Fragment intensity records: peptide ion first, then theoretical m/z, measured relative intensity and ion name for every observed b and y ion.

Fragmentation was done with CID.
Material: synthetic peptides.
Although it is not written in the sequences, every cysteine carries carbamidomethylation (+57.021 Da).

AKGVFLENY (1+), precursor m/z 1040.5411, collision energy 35
969.504 <5.0>[y8] 859.467 <93.0>[b8] 841.409 <18.0>[y7]
784.388 <3.0>[y6] 745.424 <100.0>[b7] 685.319 <19.0>[y5]
616.382 <62.0>[b6] 538.251 <4.0>[y4] 503.298 <21.0>[b5]
425.167 <4.0>[y3] 356.229 <3.0>[b4] 296.124 <1.0>[y2]

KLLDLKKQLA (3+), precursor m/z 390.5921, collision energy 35
540.861 <1.0>[b9++] 521.337 <5.0>[y9++] 470.297 <23.0>[b4]
464.795 <2.0>[y8++] 459.293 <1.0>[y4] 355.270 <2.0>[b3]
350.739 <100.0>[y6++]

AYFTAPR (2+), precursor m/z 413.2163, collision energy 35
591.325 <100.0>[y5] 554.261 <5.0>[b5] 483.224 <10.0>[b4]
444.257 <32.0>[y4] 382.176 <21.0>[b3] 377.698 <3.0>[y6++]
343.209 <14.0>[y3] 296.166 <17.0>[y5++] 272.172 <8.0>[y2]
235.108 <44.0>[b2]

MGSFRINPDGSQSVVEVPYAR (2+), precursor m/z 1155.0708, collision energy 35
1803.869 <11.0>[b17] 1730.871 <4.0>[y16] 1704.801 <23.0>[b16]
1617.787 <5.0>[y15] 1575.758 <3.0>[b15] 1503.744 <10.0>[y14]
1476.690 <3.0>[b14] 1406.691 <1.0>[y13] 1377.622 <3.0>[b13]
1291.664 <100.0>[y12] 1290.590 <2.0>[b12] 1234.643 <1.0>[y11]
1089.551 <1.0>[y20++] 1075.499 <1.0>[b10] 1061.040 <3.0>[y19++]
1019.552 <10.0>[y9] 1018.477 <91.0>[b9] 1017.524 <2.0>[y18++]
932.520 <2.0>[y8] 903.451 <1.0>[b8] 833.452 <3.0>[y7]
806.398 <5.0>[b7] 734.383 <2.0>[y6] 605.341 <15.0>[y5]
579.271 <3.0>[b5] 506.272 <5.0>[y4]

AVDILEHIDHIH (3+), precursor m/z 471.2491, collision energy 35
670.852 <2.0>[y11++] 621.317 <100.0>[y10++] 563.804 <4.0>[y9++]
507.262 <5.0>[y8++] 450.720 <2.0>[y7++] 286.140 <1.0>[b3]
171.113 <4.0>[b2]

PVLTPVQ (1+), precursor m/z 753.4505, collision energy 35
656.398 <1.0>[y6] 607.381 <59.0>[b6] 557.329 <11.0>[y5]
508.313 <9.0>[b5] 444.245 <33.0>[y4] 411.260 <45.0>[b4]
343.198 <100.0>[y3] 310.213 <7.0>[b3] 246.145 <3.0>[y2]

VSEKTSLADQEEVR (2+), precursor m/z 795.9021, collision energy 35
1416.685 <10.0>[b13] 1404.697 <2.0>[y12] 1317.617 <13.0>[b12]
1275.654 <5.0>[y11] 1188.574 <5.0>[b11] 1147.559 <100.0>[y10]
1059.532 <4.0>[b10] 1046.511 <90.0>[y9] 959.479 <33.0>[y8]
931.473 <30.0>[b9] 846.395 <94.0>[y7] 816.446 <14.0>[b8]
775.358 <42.0>[y6] 746.368 <30.0>[y13++] 745.409 <26.0>[b7]
708.846 <3.0>[b13++] 702.852 <30.0>[y12++] 660.331 <67.0>[y5]
638.331 <44.0>[y11++] 632.325 <10.0>[b6] 545.293 <22.0>[b5]
532.273 <8.0>[y4] 466.240 <1.0>[b9++] 444.245 <13.0>[b4]
403.230 <7.0>[y3] 316.150 <2.0>[b3] 274.187 <10.0>[y2]